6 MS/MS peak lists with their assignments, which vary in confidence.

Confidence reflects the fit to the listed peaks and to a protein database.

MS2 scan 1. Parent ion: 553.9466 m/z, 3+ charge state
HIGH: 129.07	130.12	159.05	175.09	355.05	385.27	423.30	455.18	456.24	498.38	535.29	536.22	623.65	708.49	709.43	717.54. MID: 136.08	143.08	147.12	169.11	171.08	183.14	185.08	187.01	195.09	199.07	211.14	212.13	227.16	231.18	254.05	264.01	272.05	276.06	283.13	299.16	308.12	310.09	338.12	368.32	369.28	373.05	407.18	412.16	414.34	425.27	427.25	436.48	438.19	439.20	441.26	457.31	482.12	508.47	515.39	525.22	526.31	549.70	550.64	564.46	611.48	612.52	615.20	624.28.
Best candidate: GASTFS[Phospho]PSHPLLPLR
Posterior probability: 90%
Backbone bonds with an ion: 8 of 14
Protein's organism: Mus musculus
Observed mass: 1658.818 Da
Peak annotations:
y1	175.09
y3	385.27
y4	498.38
y5	611.48
y6	708.49
y7++	423.30
y9++	515.39
b2	129.07
b10++	525.22
y11-H3PO4++	623.65
b4-H2O	299.16

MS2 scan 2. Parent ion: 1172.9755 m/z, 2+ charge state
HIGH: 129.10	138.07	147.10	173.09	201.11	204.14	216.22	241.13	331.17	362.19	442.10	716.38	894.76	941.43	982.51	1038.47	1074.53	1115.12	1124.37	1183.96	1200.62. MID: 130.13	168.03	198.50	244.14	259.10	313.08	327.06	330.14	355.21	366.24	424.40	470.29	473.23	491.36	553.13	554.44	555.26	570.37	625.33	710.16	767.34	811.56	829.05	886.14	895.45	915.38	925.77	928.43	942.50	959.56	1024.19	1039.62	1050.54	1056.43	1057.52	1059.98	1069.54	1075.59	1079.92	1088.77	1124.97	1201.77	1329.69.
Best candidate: AEEEGGSEEEGSDRS[Phospho]PQESKK
Posterior probability: 60%
Alternative assignments: AEEEGGSEEEGS[Phospho]DRSPQESKK, 35%
Protein's organism: Mus musculus
Observed mass: 2343.936 Da
Peak annotations, assuming the first:
y1	147.10
y3	362.19
y4	491.36
y6	716.38
y16++	915.38
b2	201.11
b3	330.14
y1-H2O	129.10
y4-H2O	473.23
y8-H3PO4	941.43
y11-H3PO4	1200.62
y12-H3PO4	1329.69
y18-H3PO4++	959.56
y19-H3PO4++	1024.19
a2	173.09
prec-H3PO4++	1124.37
y8-H3PO4 iso1	942.50
y11-H3PO4 iso1	1201.77

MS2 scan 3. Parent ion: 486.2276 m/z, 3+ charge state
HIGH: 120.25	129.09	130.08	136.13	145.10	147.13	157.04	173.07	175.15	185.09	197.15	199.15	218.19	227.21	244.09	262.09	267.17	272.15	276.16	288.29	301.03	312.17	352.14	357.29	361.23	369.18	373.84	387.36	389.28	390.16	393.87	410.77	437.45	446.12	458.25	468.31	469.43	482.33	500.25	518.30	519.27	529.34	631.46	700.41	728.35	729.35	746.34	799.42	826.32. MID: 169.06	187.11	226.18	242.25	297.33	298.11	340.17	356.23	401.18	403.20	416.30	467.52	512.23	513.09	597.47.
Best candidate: KGES[Phospho]QTDIEITR
Posterior probability: 75%
Alternative assignments: KGESQT[Phospho]DIEITR, 20%
Protein's organism: Mus musculus
Observed mass: 1455.661 Da
Peak annotations, assuming the first:
y1	175.15
y2	276.16
y3	389.28
y4	518.30
y5	631.46
y6	746.34
y6++	373.84
b4	482.33
b6++	356.23
b7	826.32
b5-H3PO4	512.23
b7-H3PO4	728.35
y4 iso1	519.27

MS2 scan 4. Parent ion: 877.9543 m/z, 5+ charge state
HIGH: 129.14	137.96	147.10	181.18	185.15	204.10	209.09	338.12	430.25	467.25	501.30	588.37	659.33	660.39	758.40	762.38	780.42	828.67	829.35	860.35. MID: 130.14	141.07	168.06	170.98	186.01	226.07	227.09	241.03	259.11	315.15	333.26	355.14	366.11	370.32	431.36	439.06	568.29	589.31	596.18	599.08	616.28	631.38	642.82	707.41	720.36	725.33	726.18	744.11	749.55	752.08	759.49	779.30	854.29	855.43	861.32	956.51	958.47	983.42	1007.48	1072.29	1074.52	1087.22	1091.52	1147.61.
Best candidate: no reliable match
Observed mass: 4384.735 Da

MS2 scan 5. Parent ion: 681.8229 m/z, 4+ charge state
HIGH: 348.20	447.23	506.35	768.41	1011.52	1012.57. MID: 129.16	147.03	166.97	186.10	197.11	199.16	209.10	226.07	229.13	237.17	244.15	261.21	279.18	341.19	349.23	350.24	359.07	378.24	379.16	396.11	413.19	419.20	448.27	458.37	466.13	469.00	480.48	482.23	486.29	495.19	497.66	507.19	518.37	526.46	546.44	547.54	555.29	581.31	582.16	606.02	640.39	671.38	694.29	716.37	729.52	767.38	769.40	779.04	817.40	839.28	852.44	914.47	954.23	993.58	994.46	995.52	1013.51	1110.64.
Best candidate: no reliable match
Observed mass: 2723.262 Da

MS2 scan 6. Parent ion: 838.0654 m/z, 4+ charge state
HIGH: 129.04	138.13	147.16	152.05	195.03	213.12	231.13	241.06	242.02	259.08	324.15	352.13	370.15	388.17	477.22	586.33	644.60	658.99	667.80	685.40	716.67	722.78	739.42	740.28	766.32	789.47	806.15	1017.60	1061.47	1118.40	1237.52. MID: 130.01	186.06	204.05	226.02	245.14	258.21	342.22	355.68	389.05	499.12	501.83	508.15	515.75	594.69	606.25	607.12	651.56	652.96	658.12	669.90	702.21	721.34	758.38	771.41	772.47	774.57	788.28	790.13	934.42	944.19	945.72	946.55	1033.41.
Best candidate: no confident match
Observed mass: 3348.232 Da

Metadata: This sample is of Mus musculus origin. Spectra from Orbitrap Fusion Lumos. Fragment m/z values are accurate only to about 0.5.